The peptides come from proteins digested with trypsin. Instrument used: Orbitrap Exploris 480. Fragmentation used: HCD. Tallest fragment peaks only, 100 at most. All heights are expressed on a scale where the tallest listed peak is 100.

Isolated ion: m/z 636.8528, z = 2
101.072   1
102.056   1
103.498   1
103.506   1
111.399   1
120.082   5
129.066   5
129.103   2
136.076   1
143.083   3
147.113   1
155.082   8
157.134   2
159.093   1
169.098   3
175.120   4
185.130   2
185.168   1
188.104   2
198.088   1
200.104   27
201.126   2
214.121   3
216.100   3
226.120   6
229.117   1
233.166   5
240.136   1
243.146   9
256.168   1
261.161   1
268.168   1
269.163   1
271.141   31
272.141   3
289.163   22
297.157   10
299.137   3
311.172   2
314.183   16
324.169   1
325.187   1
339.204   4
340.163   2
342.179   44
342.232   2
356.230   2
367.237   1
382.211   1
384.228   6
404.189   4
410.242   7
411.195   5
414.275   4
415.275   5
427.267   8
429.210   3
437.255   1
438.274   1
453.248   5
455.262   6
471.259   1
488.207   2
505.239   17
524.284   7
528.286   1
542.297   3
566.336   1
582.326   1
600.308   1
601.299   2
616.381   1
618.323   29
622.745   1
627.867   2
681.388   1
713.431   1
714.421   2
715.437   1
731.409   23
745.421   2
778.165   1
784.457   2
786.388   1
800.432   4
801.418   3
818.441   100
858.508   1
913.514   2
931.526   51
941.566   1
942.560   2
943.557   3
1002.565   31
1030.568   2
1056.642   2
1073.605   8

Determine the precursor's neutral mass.
The m/z less the proton mass (1.00728), all multiplied by 2, is 1271.691 Da.

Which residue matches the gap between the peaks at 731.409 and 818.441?
The gap equals 87.032 and corresponds to serine (S), which has a residue mass of 87.032.

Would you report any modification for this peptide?
No, nothing to report.

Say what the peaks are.
y1 +R (175.120), y2 +N (289.163), y3 +D (404.189), y4 +T (505.239), y5 +L (618.323), y6 +I (731.409), y7 +S (818.441), y8 +I (931.526), y9 +A (1002.565), y10 +A (1073.605), b2 +AG (129.066), b3 +A (200.104), b4 +A (271.141), b5 +A (342.179), b6 +I (455.262), b7 +S (542.297), y4-NH3 (488.207), y5-H2O (600.308), y5-NH3 (601.299), y7-H2O (800.432), y7-NH3 (801.418), y8-H2O (913.514), b5-H2O (324.169), b6-H2O (437.255), b7-H2O (524.284), a2 (101.072), a4 (243.146), a5 (314.183), a6 (427.267), internal-AA (143.083), internal-AI-CO (157.134), internal-AI (185.130), internal-IS (201.126), internal-AAA (214.121), internal-AAI (256.168)

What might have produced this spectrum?
1) AGAAAISILTDNR [99%]